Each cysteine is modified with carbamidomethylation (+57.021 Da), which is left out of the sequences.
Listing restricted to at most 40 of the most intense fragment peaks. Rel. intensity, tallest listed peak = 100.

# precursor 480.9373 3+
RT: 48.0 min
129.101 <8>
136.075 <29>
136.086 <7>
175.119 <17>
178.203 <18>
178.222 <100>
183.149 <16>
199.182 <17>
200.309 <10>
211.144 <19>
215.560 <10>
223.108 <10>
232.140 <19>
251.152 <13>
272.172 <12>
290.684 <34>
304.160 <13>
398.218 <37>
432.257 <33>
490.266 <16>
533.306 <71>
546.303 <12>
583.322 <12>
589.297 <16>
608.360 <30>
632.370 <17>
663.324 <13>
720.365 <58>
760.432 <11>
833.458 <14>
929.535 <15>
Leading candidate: FLHPLLSSK(gg)ER
Est. probability: 99%
Chemical formula: C65H105N19O18; Monoisotopic mass: 1439.7885 Da; Explained intensity: 26%; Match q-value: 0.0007; Protein: Receptor expression-enhancing protein 3 (REEP3, Q6NUK4); Protein's organism: Homo sapiens; Neutral mass: 1439.790 Da; Residues the ladder does not order: F1-H3, P4-L5
Identified fragments: y5 at 720.37; b3 at 398.22; b5 at 608.36; y1 at 175.12; y6 at 833.46; y2 at 304.16; y3 at 546.30

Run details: Sample organism: Homo sapiens. The peptides come from proteins digested with trypsin. MS/MS on Orbitrap Fusion Lumos, fragmentation by HCD.